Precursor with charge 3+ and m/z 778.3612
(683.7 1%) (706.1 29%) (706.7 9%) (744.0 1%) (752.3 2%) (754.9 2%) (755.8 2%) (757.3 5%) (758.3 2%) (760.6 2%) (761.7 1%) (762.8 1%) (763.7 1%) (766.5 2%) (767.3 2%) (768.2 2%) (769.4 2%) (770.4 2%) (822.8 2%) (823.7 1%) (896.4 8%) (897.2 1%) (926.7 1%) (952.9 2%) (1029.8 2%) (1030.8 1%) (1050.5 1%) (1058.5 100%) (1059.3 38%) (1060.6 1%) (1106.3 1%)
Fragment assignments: 706.1 y19^3, 757.3 y14^2, 822.8 y15^2, 952.9 y17^2
Peptide candidates:
  AM(+15.99)PNIFMFRPADGNETAGSYK (medium, 65%)
  AMPNIFM(+15.99)FRPADGNETAGSYK (very low, 20%)

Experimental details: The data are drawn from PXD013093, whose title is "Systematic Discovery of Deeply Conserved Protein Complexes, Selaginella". Sample from Selaginella moellendorffii. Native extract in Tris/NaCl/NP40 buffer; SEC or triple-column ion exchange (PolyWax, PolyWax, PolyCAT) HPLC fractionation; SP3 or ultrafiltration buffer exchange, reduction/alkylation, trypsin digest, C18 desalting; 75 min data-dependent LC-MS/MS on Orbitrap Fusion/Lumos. Experimental condition: run type: fraction series; material: green tissue; extract: native protein extract, size exclusion chromatography; fraction: SEC fraction 23. Protease used: trypsin. Measured on Orbitrap Fusion Lumos. Fragments were measured at unit resolution, so match them within 0.5 m/z.